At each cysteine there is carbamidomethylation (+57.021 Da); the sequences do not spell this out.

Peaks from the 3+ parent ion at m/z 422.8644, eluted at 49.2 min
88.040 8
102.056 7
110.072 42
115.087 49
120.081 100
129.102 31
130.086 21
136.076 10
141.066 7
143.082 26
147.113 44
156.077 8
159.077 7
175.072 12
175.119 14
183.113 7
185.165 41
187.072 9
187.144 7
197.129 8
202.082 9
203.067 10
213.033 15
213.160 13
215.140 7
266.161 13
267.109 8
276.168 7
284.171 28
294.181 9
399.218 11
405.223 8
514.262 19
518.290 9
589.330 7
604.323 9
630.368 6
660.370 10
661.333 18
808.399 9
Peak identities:
147.11,y1
284.17,y2
514.26,y4
661.33,y5
808.40,y6
143.08,b2
129.10,y1-H2O
130.09,y1-NH3
266.16,y2-H2O
115.09,a2
159.08,internal-AD-CO
175.07,internal-DS-CO
187.07,internal-AD
202.08,internal-SN
203.07,internal-DS
267.11,internal-EH
88.04,imm D
102.06,imm E
110.07,imm H
120.08,imm F
Likeliest peptide: AADSNFFTEHK
Assignment confidence: 99%
Other contenders: none in contention
Modified residues: none
Chemical formula: C56H79N15O19
Calculated monoisotopic mass: 1265.5677 Da
Precursor mass error: +2.9 ppm
Cleavages seen: 6 of 10
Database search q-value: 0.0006
Protein's organism: Caenorhabditis elegans
Observed mass: 1265.571 Da
Residues the ladder does not order: D3-N5, T8-E9

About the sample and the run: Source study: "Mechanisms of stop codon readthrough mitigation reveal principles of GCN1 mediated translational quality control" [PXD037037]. The study's record names Caenorhabditis elegans and Homo sapiens. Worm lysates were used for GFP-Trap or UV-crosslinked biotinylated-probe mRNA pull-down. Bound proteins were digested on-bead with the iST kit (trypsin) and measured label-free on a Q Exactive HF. The peptides result from digestion with trypsin. Fragment spectra were generated by HCD and measured on Q Exactive HF.